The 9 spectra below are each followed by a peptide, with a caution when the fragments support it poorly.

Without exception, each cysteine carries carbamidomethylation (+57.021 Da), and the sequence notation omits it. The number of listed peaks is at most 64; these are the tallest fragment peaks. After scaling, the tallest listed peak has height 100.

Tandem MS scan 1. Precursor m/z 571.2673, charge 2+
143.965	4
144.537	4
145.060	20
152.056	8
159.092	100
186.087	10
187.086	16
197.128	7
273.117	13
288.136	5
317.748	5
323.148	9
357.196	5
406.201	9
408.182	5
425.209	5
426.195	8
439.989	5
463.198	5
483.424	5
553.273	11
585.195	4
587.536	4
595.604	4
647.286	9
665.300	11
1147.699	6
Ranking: {"[-17.0265]-QLNSYFSGSR": "probable, 85%", "something unlisted": "outside chance, 15%"}
Identified fragments: 406.201 -> y4, 553.273 -> y5, 426.195 -> b4, 408.182 -> b4-H2O, 197.128 -> a2

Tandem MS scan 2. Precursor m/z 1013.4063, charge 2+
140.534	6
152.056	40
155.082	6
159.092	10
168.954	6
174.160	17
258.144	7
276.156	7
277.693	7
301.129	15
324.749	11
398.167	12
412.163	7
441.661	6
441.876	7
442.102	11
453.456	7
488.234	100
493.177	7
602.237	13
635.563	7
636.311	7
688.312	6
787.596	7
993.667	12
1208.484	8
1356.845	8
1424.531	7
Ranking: {"[+42.0106]-MWNQSESSSGSDAEPDEK": "probable, 90%"}
Identified fragments: 276.156 -> y2, 488.234 -> y4, 688.312 -> y6, 1208.484 -> y12, 602.237 -> b4, 258.144 -> y2-H2O, 301.129 -> int(WN), 159.092 -> immonium W

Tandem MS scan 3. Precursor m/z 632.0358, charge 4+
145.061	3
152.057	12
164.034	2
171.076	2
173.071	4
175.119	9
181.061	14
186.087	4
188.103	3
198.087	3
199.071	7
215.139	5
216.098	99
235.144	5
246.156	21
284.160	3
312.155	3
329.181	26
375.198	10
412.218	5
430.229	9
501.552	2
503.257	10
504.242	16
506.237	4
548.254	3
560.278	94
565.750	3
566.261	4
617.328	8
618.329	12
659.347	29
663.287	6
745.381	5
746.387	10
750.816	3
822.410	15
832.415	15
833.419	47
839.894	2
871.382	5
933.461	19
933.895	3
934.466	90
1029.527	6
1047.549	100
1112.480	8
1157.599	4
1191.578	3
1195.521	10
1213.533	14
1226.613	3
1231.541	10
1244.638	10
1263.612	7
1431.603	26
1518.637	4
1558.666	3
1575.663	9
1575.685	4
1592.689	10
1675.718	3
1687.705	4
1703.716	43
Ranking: not identified

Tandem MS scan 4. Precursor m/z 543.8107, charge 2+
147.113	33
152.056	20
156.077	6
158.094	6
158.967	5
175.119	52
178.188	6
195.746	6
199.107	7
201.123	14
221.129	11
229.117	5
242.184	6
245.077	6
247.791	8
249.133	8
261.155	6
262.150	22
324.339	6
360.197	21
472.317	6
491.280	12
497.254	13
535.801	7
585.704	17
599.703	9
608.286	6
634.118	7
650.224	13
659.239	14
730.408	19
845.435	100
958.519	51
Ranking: {"KLDEEIIAR": "probable, 95%"}
Identified fragments: 175.119 -> y1, 730.408 -> y6, 845.435 -> y7, 958.519 -> y8, 242.184 -> b2, 158.094 -> y1-NH3, 201.123 -> int(LD-CO), 229.117 -> int(LD), 245.077 -> int(DE)

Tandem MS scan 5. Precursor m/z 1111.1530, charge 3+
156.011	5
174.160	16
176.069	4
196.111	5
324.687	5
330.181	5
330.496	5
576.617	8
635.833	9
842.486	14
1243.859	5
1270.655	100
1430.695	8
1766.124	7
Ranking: {"EERDPELMEEDADVDQCPMAEGLQQQLR": "uncertain, 60%", "something unlisted": "uncertain, 40%"}
Identified fragments: 842.486 -> y7, 1270.655 -> y11, 635.833 -> y11++, 1430.695 -> y12

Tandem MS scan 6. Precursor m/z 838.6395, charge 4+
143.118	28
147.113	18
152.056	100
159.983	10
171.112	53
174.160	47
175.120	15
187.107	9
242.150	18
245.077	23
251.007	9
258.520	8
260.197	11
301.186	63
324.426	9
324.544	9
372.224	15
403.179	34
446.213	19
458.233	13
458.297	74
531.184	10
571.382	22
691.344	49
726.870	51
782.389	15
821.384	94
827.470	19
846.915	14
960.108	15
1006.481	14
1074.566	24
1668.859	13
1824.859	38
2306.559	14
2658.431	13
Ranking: {"AVASEPADDENLESVDEQAGGDESHIDIPTLK": "probable, 90%"}
Identified fragments: 147.113 -> y1, 260.197 -> y2, 458.297 -> y4, 571.382 -> y5, 726.870 -> y14++, 1824.859 -> y17, 171.112 -> b2, 242.150 -> b3, 782.389 -> y15-NH3++, 846.915 -> y16-NH3++, 143.118 -> a2, 187.107 -> int(SV), 245.077 -> int(DE)

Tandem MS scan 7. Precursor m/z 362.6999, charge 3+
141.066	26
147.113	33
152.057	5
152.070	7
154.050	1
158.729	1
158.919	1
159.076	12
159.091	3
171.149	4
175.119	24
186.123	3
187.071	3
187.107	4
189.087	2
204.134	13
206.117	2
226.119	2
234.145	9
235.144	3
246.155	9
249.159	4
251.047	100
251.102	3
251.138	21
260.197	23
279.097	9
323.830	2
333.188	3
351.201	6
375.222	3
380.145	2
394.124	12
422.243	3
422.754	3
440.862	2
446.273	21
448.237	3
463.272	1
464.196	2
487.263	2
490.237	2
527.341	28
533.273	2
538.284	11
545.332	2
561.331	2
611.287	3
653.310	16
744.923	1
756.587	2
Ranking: not identified

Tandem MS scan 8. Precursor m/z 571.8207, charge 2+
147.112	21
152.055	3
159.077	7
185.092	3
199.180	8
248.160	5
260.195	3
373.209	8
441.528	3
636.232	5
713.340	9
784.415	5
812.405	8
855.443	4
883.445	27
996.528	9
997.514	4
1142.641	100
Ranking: {"RPECLGVALK": "probable, 90%"}
Identified fragments: 147.112 -> y1, 260.195 -> y2, 713.340 -> b6, 812.405 -> b7, 883.445 -> b8, 996.528 -> b9, 784.415 -> a7

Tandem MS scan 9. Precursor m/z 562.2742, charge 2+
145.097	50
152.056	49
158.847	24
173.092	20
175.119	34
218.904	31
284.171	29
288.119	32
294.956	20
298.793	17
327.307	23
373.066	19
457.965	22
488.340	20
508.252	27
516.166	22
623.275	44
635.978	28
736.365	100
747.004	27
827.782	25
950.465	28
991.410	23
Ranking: no reliable match

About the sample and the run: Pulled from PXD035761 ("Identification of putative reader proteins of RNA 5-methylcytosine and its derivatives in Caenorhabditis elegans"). Sample species: Caenorhabditis elegans. Digestion protease: trypsin. MS/MS acquired on Q Exactive. Processing: isotope clusters collapsed and converted to charge 1; other peaks left as measured.